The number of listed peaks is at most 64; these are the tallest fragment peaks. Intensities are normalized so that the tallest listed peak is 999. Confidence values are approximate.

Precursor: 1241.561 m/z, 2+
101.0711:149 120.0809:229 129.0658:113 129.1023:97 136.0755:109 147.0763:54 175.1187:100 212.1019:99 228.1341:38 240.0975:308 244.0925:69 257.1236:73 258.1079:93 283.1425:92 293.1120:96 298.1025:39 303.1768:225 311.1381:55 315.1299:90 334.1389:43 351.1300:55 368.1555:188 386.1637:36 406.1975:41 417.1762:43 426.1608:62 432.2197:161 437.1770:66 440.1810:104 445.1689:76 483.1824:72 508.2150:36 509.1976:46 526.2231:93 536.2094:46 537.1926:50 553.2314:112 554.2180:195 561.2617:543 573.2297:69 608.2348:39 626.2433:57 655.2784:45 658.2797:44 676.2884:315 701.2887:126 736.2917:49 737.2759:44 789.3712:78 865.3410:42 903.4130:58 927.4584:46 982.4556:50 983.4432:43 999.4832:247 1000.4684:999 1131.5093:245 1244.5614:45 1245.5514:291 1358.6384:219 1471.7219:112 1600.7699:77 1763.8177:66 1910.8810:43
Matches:
1) EQQN[+0.9840]AFYEILNMPNLN[+0.9840]EEQR (95%)
Modified residues: deamidation on N4 and deamidation on N16 | Elemental formula: C106H160N28O39S | Calculated mass: 2481.1118 Da | Share of listed intensity explained: 79% | Cleavages seen: 17 of 19 | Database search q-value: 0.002 | Protein: Immunoglobulin G-binding protein A (spa, P38507) | Position in protein: 161-180
Marked peaks:
101.0711 149 imm. Q
120.0809 229 imm. F
129.0658 113 unknown
129.1023 97 unknown
136.0755 109 imm. Y
147.0763 54 unknown
175.1187 100 y1
212.1019 99 int PN
228.1341 38 int LN
240.0975 308 b2-H2O
244.0925 69 int QN[+0.9840]
257.1236 73 int QQ
258.1079 93 b2
283.1425 92 int FY-CO
293.1120 96 int YE
298.1025 39 unknown
303.1768 225 y2
311.1381 55 int FY
315.1299 90 int QN[+0.9840]A
334.1389 43 int N[+0.9840]AF
351.1300 55 unknown
368.1555 188 b3-H2O
386.1637 36 b3
406.1975 41 int YEI
417.1762 43 unknown
426.1608 62 unknown
432.2197 161 y3
437.1770 66 unknown
440.1810 104 int FYE
445.1689 76 unknown
483.1824 72 b4-H2O
508.2150 36 unknown
509.1976 46 unknown
526.2231 93 unknown
536.2094 46 unknown
537.1926 50 unknown
553.2314 112 unknown
554.2180 195 b5-H2O
561.2617 543 y4
573.2297 69 unknown
608.2348 39 unknown
626.2433 57 unknown
655.2784 45 unknown
658.2797 44 y5-H2O
676.2884 315 y5
701.2887 126 b6-H2O
736.2917 49 unknown
737.2759 44 unknown
789.3712 78 y6
865.3410 42 b7-NH3
903.4130 58 y7
927.4584 46 unknown
982.4556 50 y8-H2O
983.4432 43 y8-NH3
999.4832 247 unknown
1000.4684 999 y8
1131.5093 245 y9
1244.5614 45 unknown
1245.5514 291 y10
1358.6384 219 y11
1471.7219 112 y12
1600.7699 77 y13
1763.8177 66 y14
1910.8810 43 y15

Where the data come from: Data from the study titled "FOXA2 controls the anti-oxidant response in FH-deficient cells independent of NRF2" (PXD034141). This sample is of Mus musculus origin. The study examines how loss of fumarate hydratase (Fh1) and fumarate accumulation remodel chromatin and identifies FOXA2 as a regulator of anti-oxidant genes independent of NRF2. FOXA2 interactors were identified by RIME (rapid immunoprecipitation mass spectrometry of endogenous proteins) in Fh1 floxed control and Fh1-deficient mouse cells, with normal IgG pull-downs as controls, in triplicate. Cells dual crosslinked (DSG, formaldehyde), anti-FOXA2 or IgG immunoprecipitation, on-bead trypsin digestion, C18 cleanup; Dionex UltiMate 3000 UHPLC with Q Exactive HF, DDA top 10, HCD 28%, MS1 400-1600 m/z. Proteins were proteolysed with trypsin. Instrument used: Q Exactive HF. Fragmentation used: HCD.